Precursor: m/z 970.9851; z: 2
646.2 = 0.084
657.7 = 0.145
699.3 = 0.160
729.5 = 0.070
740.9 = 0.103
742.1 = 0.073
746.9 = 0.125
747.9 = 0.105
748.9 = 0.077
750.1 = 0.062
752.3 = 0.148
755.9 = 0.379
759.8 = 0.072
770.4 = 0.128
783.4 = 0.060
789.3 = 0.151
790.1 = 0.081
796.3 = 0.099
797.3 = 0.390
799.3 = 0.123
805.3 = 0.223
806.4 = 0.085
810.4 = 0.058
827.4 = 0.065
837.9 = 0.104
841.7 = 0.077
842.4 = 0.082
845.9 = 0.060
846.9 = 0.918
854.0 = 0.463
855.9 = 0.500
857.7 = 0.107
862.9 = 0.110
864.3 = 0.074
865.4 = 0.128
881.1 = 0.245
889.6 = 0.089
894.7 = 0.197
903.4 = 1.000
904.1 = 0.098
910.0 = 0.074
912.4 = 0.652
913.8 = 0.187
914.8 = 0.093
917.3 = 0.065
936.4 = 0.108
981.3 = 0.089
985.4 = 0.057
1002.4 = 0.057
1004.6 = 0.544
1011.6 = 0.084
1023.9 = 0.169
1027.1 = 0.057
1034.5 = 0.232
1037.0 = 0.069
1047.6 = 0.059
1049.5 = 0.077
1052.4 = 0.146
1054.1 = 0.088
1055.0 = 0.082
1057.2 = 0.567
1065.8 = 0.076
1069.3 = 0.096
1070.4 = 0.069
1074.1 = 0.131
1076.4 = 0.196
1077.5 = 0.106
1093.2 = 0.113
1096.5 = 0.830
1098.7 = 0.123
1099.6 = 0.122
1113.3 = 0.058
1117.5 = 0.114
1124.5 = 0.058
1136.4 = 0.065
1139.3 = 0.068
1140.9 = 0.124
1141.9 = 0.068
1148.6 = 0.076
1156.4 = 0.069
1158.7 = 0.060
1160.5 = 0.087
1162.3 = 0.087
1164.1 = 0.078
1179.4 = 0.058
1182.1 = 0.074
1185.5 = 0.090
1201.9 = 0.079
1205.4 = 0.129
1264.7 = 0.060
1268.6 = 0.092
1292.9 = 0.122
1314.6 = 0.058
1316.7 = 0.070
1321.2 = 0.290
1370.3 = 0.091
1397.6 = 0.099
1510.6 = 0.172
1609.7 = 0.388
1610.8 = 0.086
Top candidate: DSC[Carbamidomethyl]VAIHPTSAEELVTLV
Estimated probability: 0.95
Other contenders: DSC[Carbamidomethyl]VAIHPTASEELVTLV (prob. 0.05)
Two adjacent residues could be the other way round.
Modifications: carbamidomethylation on C3 | Elemental formula: C83H137N21O30S | Explained intensity: 17% | Bonds covered: 10 of 17 | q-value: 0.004 | Source protein: Glutathione reductase (pgr1, P78965) | Observed mass: 1939.956 Da
What each peak is under the best match: 646.2 -> b6, 755.9 -> b14^2+, 783.4 -> b7, 855.9 -> b16^2+, 912.4 -> b17^2+, 981.3 -> b9, 1139.3 -> b11, 1158.7 -> y11, 1268.6 -> b12, 1397.6 -> b13, 1510.6 -> b14, 1609.7 -> b15, 1610.8 -> b15 isotope

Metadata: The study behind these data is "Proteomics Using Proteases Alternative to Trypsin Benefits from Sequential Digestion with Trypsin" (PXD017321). Sample origin: Schizosaccharomyces pombe OY26. Conditions of this sample: strain: oy26; material: whole cell lysate; extract: in-gel digest with AspN. The enzyme used for digestion was Asp-N. These are CID spectra acquired on LTQ Orbitrap Elite. MS2 resolution: low (0.5 m/z tolerance).